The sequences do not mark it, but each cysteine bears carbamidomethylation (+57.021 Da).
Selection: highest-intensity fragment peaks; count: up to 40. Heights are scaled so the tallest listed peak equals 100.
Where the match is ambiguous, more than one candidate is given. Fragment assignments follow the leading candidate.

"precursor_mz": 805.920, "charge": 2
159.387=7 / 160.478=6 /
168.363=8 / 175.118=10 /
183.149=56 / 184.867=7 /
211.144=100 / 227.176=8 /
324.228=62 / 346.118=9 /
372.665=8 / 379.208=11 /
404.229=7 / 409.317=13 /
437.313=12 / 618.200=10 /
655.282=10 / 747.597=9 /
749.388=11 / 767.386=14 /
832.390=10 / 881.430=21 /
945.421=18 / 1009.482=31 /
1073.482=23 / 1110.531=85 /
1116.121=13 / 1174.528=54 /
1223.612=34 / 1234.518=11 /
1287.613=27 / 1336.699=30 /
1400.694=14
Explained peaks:
- b2, 211.144
- y9-CH4SO, 1110.531
- b3, 324.228
- a2, 183.149
- y9, 1174.528
- y10-CH4SO, 1223.612
- y8-CH4SO, 1009.482
- y11-CH4SO, 1336.699
- y10, 1287.613
- y8, 1073.482
- y7-CH4SO, 881.430
- y7, 945.421
- y6-CH4SO, 767.386
- y11, 1400.694
- a4, 409.317
- b4, 437.313
- y1, 175.118
- internal LI, 227.176
Matches: {"LPLITQNFNTM(ox)FR": "99%"}
Modifications: oxidation on M11; Formula: C73H115N19O20S; Calculated monoisotopic mass: 1609.8286 Da; Explained intensity: 82%; Stretches of unproven order: L1-P2, N7-F12

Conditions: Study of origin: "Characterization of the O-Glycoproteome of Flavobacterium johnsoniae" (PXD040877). This sample is of Flavobacterium johnsoniae UW101 origin. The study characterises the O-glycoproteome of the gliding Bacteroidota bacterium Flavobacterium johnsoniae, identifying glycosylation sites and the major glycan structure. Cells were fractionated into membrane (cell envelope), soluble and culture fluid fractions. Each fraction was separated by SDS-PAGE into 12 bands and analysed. The sample: strain: UW101; extract: SDS-PAGE gel bands, trypsin digest. Digest: trypsin. For these measurements the instrument was Orbitrap Fusion Lumos.